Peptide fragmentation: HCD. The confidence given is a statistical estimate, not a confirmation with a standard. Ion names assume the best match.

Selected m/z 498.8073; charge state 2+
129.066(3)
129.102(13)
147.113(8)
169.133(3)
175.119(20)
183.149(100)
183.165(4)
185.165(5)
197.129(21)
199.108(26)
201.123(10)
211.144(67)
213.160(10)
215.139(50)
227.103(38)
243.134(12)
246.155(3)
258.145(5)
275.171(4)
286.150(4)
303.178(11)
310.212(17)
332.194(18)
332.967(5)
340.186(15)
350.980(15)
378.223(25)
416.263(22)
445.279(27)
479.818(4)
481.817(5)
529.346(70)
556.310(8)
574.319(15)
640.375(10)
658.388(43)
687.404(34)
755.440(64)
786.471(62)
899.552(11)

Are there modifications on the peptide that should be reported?
The answer is no.

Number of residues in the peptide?
The peptide has 9 residues.

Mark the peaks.
147.11	y1 +K
275.17	y2 +Q
332.19	y3 +G
445.28	y4 +L
574.32	y5 +E
687.40	y6 +I
786.47	y7 +V
899.55	y8 +L
211.14	b2 +PL
310.21	b3 +V
129.10	y1-H2O
258.15	y2-NH3
556.31	y5-H2O
183.15	a2
185.17	internal LV-CO
213.16	internal LV
215.14	internal IE-CO
243.13	internal IE

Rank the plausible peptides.
PLVIELGQK
Reliability: 0.99
Lower-ranked matches: none close

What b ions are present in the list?
b2 and b3.

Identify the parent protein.
Peptidyl-prolyl cis-trans isomerase FKBP11 (FKBP11, Q9NYL4), residues 82 to 90.

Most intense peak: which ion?
Ion: a2. m/z: 183.149. Corresponds to the first 2 residues (PL), charge 1+, minus CO.

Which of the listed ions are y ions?
y1, y2, y3, y4, y5, y6, y7 and y8.